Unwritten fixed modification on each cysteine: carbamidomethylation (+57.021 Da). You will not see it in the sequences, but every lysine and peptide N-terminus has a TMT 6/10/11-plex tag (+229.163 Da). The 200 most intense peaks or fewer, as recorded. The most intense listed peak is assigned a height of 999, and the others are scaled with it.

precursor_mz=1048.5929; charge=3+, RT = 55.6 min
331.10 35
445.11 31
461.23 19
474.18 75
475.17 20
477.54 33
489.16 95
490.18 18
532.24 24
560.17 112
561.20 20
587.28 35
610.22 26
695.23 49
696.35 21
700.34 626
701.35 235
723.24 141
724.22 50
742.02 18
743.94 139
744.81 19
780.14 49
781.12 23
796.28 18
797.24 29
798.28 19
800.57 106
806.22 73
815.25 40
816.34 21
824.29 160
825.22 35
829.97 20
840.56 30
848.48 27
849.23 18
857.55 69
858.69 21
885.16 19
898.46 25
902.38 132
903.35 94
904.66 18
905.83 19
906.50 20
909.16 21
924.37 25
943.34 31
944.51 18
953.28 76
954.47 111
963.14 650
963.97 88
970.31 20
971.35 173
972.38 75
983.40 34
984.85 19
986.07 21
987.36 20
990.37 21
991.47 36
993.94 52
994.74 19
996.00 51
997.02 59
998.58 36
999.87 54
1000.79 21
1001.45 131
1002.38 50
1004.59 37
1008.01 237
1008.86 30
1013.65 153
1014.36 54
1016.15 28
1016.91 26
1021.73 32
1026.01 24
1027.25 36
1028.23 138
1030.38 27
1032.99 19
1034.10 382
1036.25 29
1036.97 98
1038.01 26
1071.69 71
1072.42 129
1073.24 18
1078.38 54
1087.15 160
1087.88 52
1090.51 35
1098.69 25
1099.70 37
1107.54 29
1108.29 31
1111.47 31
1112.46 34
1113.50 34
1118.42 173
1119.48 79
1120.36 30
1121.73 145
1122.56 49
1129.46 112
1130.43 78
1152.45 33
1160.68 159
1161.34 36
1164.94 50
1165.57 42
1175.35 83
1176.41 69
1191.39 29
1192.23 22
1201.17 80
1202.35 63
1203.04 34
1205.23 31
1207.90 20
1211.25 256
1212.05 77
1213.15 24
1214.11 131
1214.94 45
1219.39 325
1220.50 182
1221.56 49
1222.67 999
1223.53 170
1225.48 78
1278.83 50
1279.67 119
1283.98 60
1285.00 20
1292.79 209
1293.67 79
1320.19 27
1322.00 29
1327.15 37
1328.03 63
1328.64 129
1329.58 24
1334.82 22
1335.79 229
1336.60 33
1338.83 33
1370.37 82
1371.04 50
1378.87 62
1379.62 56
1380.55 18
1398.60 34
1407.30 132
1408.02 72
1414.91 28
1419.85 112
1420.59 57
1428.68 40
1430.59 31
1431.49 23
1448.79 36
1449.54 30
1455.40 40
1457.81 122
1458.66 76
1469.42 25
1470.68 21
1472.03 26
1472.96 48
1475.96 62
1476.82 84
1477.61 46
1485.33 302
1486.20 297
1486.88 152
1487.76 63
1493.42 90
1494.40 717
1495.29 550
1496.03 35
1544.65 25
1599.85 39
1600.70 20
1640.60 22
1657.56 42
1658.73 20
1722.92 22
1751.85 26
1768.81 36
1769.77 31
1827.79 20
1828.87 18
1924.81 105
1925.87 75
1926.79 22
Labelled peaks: 474.18: y4 | 587.28: y5 | 700.34: y6 | 902.38: y8 | 1001.45: y9 | 1129.46: y10 | 1486.88: y11 | 743.94: y11^2 | 1599.85: y12 | 800.57: y12^2 | 963.14: y15^2 | 1013.65: y16^2 | 1087.15: y17^2 | 1160.68: y18^2 | 1211.25: y19^2 | 1292.79: y20^2 | 1328.64: y21^2 | 1407.30: y23^2 | 331.10: b1 | 489.16: b3 | 560.17: b4 | 723.24: b5 | 824.29: b6 | 971.35: b7 | 1118.42: b8 | 1219.39: b9 | 1430.59: b11 | 1544.65: b12 | 1008.01: b14^2 | 1072.42: b15^2 | 1121.73: b16^2 | 1222.67: b18^2 | 1279.67: b19^2 | 1335.79: b20^2 | 1428.68: b22^2 | 1485.33: b23^2 | 1111.47: y10-18 | 1419.85: b22-18^2 | 1214.11: b18-17^2 or b18-18^2 | 475.17: y4 iso1 | 490.18: b3 iso1 | 561.20: b4 iso1 | 701.35: y6 iso1 | 724.22: b5 iso1 | 825.22: b6 iso1 | 903.35: y8 iso1 | 972.38: b7 iso1 | 1002.38: y9 iso1 | 1119.48: b8 iso1 | 1130.43: y10 iso1 | 1220.50: b9 iso1 | 1431.49: b11 iso1 | 1487.76: y11 iso1 | 1600.70: y12 iso1
Sequence: TGTAYTFFTPNNIKQVSDLISVLR (confidence 0.99)
Modifications: only the fixed ones
Elemental formula: C138[13C]8H233N33[15N]2O41
Explained intensity: 51%
Backbone bonds with an ion: 19 of 23
Protein: Probable ATP-dependent RNA helicase DDX5 (DDX5, P17844)
Order not shown by the fragments: G2-T3, P10-N11, S17-D18, S21-V22

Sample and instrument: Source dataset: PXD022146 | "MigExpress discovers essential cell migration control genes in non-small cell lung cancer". The sample was sourced from Homo sapiens. Sample conditions: material: cultured cells (cell lysate); medium: RPMI with 10% FBS. Proteins were proteolysed with trypsin. Precursors were fragmented using CID; instrument: Orbitrap Fusion Lumos. Fragment tolerance: 0.5 m/z.